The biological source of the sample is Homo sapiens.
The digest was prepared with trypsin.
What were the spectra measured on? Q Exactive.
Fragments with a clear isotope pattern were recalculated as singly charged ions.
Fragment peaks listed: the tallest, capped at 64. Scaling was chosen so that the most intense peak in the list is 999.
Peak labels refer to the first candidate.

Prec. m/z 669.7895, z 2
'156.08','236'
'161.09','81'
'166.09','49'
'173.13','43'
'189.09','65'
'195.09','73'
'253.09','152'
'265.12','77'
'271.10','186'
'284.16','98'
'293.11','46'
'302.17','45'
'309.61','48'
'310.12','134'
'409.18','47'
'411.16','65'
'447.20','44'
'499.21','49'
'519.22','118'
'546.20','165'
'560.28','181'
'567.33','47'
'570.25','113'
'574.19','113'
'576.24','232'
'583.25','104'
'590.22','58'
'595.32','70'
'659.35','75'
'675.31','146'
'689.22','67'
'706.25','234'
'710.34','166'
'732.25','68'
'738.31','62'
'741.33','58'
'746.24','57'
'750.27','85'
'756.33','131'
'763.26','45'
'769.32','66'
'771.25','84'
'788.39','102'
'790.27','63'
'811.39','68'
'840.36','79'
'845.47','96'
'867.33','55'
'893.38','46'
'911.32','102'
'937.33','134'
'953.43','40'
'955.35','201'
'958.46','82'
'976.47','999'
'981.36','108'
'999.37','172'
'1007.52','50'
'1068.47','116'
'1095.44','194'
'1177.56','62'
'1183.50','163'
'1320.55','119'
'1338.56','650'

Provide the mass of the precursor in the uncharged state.
A neutral mass of 1337.564 Da follows from (m/z − 1.00728) × 2.

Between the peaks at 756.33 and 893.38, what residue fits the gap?
Gap: 137.05 | Match: histidine (H) | Residue mass: 137.06

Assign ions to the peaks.
156.08 → y1
253.09 → y2-H2O
271.10 → y2
447.20 → y7(2+)
499.21 → y4
570.25 → y5
583.25 → b6
738.31 → y6-H2O
741.33 → a7
756.33 → y6
769.32 → b7
840.36 → b8
893.38 → y7
953.43 → b9
1068.47 → b10
1095.44 → y9
1183.50 → b11
1338.56 → precursor

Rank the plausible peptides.
* SGVSDHWALDDH (99%)